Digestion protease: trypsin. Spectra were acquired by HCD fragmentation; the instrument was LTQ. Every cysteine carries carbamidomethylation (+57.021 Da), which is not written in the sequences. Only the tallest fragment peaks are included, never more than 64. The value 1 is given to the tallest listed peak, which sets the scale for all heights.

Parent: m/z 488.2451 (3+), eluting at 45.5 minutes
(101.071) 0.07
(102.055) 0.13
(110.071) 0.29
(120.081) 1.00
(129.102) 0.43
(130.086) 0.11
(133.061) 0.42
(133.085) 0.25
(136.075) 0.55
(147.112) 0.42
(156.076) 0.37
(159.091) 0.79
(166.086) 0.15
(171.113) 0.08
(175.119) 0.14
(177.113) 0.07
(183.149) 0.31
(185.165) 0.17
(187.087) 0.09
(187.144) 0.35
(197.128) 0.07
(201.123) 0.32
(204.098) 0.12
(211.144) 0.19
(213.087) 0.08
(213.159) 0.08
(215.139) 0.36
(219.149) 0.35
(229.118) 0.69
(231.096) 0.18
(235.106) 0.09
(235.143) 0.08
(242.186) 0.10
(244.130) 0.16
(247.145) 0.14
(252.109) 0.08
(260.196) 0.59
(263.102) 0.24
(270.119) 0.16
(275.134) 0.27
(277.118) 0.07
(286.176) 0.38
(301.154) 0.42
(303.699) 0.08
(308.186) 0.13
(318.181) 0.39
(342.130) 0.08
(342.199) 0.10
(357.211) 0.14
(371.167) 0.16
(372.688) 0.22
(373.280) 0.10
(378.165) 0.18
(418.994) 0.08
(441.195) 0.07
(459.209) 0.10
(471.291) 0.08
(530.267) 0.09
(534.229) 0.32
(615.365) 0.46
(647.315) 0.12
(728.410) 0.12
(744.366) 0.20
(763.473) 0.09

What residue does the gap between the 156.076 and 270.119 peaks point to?
Difference 114.043, in line with asparagine (N) (residue mass 114.043).

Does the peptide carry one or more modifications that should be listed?
No.

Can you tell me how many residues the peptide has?
Length: 12 residues.

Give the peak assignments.
120.081 (immonium F), 229.118 (b2), 136.075 (immonium Y), 156.076 (y1), 201.123 (a2), 534.229 (y4), 110.071 (immonium H), 372.688 (y6^2+), 744.366 (y6), 378.165 (int TEF), 371.167 (y3), 270.119 (y2), 102.055 (immonium E), 647.315 (y5), 459.209 (b4), 252.109 (y2-H2O), 441.195 (b4-H2O)

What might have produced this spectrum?
VETEFLPLYTNH
Conf.: 99%

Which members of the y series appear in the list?
y1, y2, y3, y4, y5 and y6.

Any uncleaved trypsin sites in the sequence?
None present.